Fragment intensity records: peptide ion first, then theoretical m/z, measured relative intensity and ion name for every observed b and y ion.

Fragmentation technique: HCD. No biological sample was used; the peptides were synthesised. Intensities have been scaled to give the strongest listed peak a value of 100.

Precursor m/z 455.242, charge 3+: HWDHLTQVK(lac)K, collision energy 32
	(147.1128 43) <y1>
	(288.6193 67) <b4(2+)>
	(324.1455 23) <b2>
	(345.1613 33) <b5(2+)>
	(347.2289 55) <y2>
	(394.7475 5) <y6(2+)>
	(395.6852 26) <b6(2+)>
	(439.1725 37) <b3>
	(446.2973 32) <y3>
	(459.7145 24) <b7(2+)>
	(463.2769 9) <y7(2+)>
	(509.2487 5) <b8(2+)>
	(520.7904 3) <y8(2+)>
	(574.3559 30) <y4>
	(576.2314 100) <b4>
	(613.8300 14) <y9(2+)>
	(675.4036 81) <y5>
	(689.3154 7) <b5>
	(788.4876 11) <y6>
	(790.3631 8) <b6>
	(918.4217 1) <b7>
	(925.5466 2) <y7>
	(1017.4901 2) <b8>
	(1040.5735 1) <y8>

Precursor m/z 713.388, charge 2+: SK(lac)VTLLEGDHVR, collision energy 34
	(175.1190 15) <y1>
	(274.1874 4) <y2>
	(288.1554 100) <b2>
	(387.2238 27) <b3>
	(411.2463 35) <y3>
	(413.2143 1) <y7(2+)>
	(469.7563 2) <y8(2+)>
	(488.2715 10) <b4>
	(520.2802 1) <y9(2+)>
	(526.2732 2) <y4>
	(569.8144 2) <y10(2+)>
	(583.2947 25) <y5>
	(601.3555 3) <b5>
	(712.3373 39) <y6>
	(714.4396 2) <b6>
	(825.4213 54) <y7>
	(938.5054 31) <y8>
	(1039.5531 99) <y9>
	(1138.6215 66) <y10>

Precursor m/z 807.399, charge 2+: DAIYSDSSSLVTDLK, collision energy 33
	(147.1128 11) <y1>
	(187.0713 48) <b2>
	(260.1969 22) <y2>
	(300.1554 64) <b3>
	(375.2238 14) <y3>
	(476.2715 44) <y4>
	(575.3399 56) <y5>
	(688.4240 9) <y6>
	(775.4560 17) <y7>
	(862.4880 15) <y8>
	(949.5201 34) <y9>
	(1039.4579 18) <b10>
	(1064.5470 39) <y10>
	(1151.5790 100) <y11>
	(1314.6423 86) <y12>

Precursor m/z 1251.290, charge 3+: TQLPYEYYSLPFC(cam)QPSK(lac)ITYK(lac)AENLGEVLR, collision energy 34
	(175.1190 75) <y1>
	(230.1135 60) <b2>
	(288.2030 42) <y2>
	(343.1976 20) <b3>
	(573.3355 58) <y5>
	(800.4625 30) <y7>
	(929.5051 76) <y8>
	(1000.5422 81) <y9>
	(1200.6583 65) <y10>
	(1363.7216 52) <y11>
	(1464.7693 100) <y12>
	(1577.8534 39) <y13>
	(1962.0542 26) <y16>